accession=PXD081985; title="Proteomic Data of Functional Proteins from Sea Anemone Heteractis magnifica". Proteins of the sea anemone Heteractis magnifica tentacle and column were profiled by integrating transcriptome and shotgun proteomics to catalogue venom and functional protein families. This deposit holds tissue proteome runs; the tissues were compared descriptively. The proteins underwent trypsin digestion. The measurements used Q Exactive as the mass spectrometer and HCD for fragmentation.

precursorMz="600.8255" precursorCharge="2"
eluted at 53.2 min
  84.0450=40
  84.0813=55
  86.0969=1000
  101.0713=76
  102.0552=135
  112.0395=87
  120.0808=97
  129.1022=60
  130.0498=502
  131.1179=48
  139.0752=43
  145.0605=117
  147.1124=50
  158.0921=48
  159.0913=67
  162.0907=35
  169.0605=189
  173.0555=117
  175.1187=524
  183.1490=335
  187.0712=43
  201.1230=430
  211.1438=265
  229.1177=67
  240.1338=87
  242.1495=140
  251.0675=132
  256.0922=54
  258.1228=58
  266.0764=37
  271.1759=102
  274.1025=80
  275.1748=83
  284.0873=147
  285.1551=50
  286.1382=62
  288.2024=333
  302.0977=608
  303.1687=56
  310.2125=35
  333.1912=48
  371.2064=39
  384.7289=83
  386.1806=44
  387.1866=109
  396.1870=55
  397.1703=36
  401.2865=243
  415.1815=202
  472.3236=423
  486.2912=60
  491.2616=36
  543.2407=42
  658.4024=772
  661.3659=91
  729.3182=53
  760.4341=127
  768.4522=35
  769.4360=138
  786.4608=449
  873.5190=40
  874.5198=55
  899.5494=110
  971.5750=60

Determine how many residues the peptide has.
Residue count: 10.

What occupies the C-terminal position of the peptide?
It is arginine (R).

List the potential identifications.
[+42.0106]-SGDLQWAIIR (0.99)

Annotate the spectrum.
* 84.05 = Imm-Q-NH3
* 86.10 = Imm-L/I
* 101.07 = Imm-Q
* 102.06 = a1
* 130.05 = b1
* 145.06 = int. GD-CO
* 158.09 = y1-NH3
* 159.09 = Imm-W
* 169.06 = b2-H2O
* 173.06 = int. GD
* 175.12 = y1
* 187.07 = b2
* 201.12 = int. DL-CO
* 229.12 = int. DL
* 242.15 = int. LQ
* 258.12 = int. WA
* 271.18 = y2-NH3
* 274.10 = a3
* 284.09 = b3-H2O
* 286.14 = int. GDL
* 288.20 = y2
* 302.10 = b3
* 371.21 = int. WAI
* 386.18 = int. QWA
* 387.19 = a4
* 397.17 = b4-H2O
* 401.29 = y3
* 415.18 = b4
* 472.32 = y4
* 543.24 = b5
* 658.40 = y5
* 729.32 = b6
* 769.44 = y6-NH3
* 786.46 = y6
* 899.55 = y7

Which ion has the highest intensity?
The ion at m/z 86.0969 is Imm-L/I, corresponding to the immonium ion of leucine or isoleucine.

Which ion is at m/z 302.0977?
m/z 302.0977 = b3; the first 3 residues (SGD), charge 1+.

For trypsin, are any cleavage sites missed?
It has none.